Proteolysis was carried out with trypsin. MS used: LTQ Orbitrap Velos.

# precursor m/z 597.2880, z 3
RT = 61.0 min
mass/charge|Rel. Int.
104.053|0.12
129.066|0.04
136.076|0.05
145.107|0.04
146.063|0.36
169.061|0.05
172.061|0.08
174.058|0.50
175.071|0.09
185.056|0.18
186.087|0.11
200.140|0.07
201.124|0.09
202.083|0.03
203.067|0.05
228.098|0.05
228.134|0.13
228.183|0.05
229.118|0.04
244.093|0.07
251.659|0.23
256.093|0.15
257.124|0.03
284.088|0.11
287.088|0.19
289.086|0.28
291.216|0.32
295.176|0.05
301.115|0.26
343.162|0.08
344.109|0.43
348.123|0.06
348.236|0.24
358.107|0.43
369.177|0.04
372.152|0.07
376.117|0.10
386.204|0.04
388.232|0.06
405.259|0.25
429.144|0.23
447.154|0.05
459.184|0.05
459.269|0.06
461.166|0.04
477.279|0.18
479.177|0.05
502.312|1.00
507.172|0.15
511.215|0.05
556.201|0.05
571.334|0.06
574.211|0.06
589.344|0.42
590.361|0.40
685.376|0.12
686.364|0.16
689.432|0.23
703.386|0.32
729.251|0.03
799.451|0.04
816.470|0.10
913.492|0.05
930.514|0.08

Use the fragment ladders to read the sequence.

The precursor m/z of 597.2880 at charge 3+ translates to a neutral mass of 1788.842 Da.

y ladder (C-terminus first), start = water + proton (19.018):
y1 291.216: +272.198 = K(+144.10)
y2 405.259: +114.043 = N
y3 502.312: +97.053 = P
y4 589.344: +87.032 = S
y5 703.386: +114.042 = N
y6 816.470: +113.084 = L/I
y7 930.514: +114.044 = N
Step from the final y ion to the whole peptide (MH+): 859.34 = an unread stretch

b series, read from the N-terminus, starting from a proton (1.007):
b1 174.058: +173.051 = M with the terminal +42.01
b2 289.086: +115.028 = D
b3 376.117: +87.031 = S
b4 447.154: +71.037 = A

Given the precursor mass, the b ion at 447.154 and the y ion at 930.514 break bonds that are 413.19 apart: an unread stretch

What the steps support is (ac)-MDSA{413.19}NLNSPNK(itraq4); they leave the rest open. L is written for L/I.

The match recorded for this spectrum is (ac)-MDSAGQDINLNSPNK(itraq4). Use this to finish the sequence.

413.19 Da is GQDI, whose residues add up to 413.191.
Its calculated mass is 1788.843 Da, and the precursor gives 1788.842.

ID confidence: secure, 99%
Peak labels: [(291.216, "y1+"), (405.259, "y2+"), (502.312, "y3+"), (251.659, "y3++"), (589.344, "y4+"), (295.176, "y4++"), (703.386, "y5+"), (816.470, "y6+"), (930.514, "y7+"), (174.058, "b1+"), (289.086, "b2+"), (376.117, "b3+"), (447.154, "b4+"), (388.232, "y2-NH3+"), (571.334, "y4-H2O+"), (685.376, "y5-H2O+"), (686.364, "y5-NH3+"), (799.451, "y6-NH3+"), (913.492, "y7-NH3+"), (358.107, "b3-H2O+"), (429.144, "b4-H2O+"), (729.251, "b7-H2O+"), (146.063, "a1+"), (348.123, "a3+"), (129.066, "int(AG)"), (175.071, "int(DS-CO)"), (185.056, "int(DS-H2O)"), (186.087, "int(GQ)"), (200.140, "int(IN-CO)"), (201.124, "int(DI-CO)"), (202.083, "int(NS)"), (203.067, "int(DS)"), (228.134, "int(IN)"), (229.118, "int(DI)"), (244.093, "int(QD)"), (257.124, "int(AGQ)"), (301.115, "int(GQD)"), (343.162, "int(DIN)"), (372.152, "int(AGQD)"), (104.053, "M immonium")]